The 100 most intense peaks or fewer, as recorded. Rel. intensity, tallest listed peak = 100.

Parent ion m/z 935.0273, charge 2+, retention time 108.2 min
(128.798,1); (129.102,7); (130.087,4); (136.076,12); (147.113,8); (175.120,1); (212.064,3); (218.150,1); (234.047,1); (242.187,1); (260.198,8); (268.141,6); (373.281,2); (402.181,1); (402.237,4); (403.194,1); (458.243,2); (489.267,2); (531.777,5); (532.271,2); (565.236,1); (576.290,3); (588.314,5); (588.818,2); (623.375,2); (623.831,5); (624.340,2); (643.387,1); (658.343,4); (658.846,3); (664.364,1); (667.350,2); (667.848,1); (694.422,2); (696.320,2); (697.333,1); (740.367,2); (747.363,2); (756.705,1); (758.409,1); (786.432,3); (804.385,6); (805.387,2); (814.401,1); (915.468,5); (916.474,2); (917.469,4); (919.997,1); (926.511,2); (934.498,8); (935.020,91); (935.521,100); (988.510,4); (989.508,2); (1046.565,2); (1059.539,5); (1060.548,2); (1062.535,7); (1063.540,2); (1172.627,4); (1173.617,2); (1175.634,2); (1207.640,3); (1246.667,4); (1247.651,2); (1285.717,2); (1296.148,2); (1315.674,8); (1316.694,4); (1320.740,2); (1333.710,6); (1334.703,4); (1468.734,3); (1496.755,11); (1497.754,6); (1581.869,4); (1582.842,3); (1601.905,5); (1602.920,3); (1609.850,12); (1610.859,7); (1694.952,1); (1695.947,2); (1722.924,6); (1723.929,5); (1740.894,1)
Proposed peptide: unassigned
Observed mass: 1868.040 Da

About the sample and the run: The sample was prepared from Homo sapiens. Conditions of this sample: material: anti-Flag immunoprecipitate from whole-cell lysate; extract: Flag affinity pull-down, SDS-PAGE gel bands. Proteolytic enzyme: trypsin. Instrument and fragmentation method: Q Exactive HF, HCD.